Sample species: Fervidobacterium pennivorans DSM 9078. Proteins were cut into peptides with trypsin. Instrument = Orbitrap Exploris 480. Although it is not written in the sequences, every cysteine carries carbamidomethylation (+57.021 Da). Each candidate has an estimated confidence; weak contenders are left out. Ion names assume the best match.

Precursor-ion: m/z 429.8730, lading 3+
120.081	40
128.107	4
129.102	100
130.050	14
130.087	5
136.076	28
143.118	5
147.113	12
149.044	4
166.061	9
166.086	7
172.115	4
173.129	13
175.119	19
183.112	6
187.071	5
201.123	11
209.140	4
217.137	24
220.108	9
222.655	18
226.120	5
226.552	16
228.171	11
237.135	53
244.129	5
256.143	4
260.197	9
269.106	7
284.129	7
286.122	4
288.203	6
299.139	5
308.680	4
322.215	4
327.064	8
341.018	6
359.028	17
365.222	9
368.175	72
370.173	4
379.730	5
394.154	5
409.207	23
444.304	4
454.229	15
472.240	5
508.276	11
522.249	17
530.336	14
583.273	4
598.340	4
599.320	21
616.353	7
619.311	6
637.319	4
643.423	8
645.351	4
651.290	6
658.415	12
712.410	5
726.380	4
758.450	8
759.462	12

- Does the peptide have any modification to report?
  No, there is none to report.

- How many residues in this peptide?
  It contains 11 residues.

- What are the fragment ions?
  368.175  b3+
237.135  b2+
120.081  F immonium
409.207  y3+
522.249  b5+
508.276  y4+
166.086  y1+
619.311  y5-H2O+
651.290  b6+
472.240  internal-EVKD
286.122  internal-MPG
637.319  y5+
209.140  a2+

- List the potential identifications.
  1. VHMPGEEVKDF (0.99)

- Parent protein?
  Monosaccharide ABC transporter ATP-binding protein, CUT2 family (Ferpe_1691, H9UE06), residues 288 to 298.

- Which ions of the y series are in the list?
  y1, y3, y4 and y5.